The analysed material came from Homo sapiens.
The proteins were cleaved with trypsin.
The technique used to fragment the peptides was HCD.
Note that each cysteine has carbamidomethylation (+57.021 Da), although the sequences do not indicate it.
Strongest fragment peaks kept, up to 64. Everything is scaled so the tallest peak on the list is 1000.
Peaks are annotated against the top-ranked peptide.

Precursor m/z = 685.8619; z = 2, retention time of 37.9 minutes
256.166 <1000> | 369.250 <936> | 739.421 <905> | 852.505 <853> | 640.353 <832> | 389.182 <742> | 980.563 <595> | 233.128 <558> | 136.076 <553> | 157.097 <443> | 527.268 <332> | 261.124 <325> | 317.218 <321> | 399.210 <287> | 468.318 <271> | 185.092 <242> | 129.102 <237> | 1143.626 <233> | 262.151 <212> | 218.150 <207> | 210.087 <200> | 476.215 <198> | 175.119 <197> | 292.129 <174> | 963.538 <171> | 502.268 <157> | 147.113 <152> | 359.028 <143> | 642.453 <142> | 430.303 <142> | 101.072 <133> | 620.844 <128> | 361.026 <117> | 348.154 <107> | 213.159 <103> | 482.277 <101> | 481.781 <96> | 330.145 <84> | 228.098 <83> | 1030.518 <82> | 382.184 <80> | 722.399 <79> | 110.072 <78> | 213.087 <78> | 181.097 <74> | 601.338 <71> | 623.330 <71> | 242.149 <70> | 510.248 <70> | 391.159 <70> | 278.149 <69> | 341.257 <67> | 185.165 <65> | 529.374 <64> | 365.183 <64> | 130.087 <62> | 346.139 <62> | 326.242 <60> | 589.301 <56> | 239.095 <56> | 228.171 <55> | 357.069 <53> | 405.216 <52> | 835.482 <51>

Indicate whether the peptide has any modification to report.
Affirmative: carbamylation on the N-terminus.

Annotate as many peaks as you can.
- y(1), 175.119
- y(2), 262.151
- y(3), 399.210
- y(4), 527.268
- y(5), 640.353
- y(6), 739.421
- y(7), 852.505
- y(8), 980.563
- y(9), 1143.626
- y(10)++, 620.844
- b(2), 228.098
- b(3), 391.159
- y(3)-NH3, 382.184
- y(5)-NH3, 623.330
- y(6)-NH3, 722.399
- y(7)-NH3, 835.482
- y(8)-NH3, 963.538
- y(8)-H2O++, 481.781
- y(8)-NH3++, 482.277
- b(2)-H2O, 210.087
- internal LV-CO, 185.165
- internal LV, 213.159
- internal PY-CO, 233.128
- internal QL, 242.149
- internal PY, 261.124
- internal YQ, 292.129
- internal LVL, 326.242
- internal PYQ, 389.182
- internal YQL, 405.216
- internal PYQL, 502.268
- internal PYQLV, 601.338
- imm(Q), 101.072
- imm(H), 110.072
- imm(Y), 136.076

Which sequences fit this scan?
1. (+43.01)-SPYQLVLQHSR [confident, 99%]

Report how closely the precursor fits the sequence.
The error is -0.7 ppm, given a calculated m/z of 685.8624.

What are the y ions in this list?
y1, y2, y3, y4, y5, y6, y7, y8, y9 and y10.

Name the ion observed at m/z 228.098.
The peak at m/z 228.098 is b(2): the first 2 residues (SP), charge 1+.

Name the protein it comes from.
Transforming growth factor-beta-induced protein ig-h3 (TGFBI, Q15582), residues 28 to 38.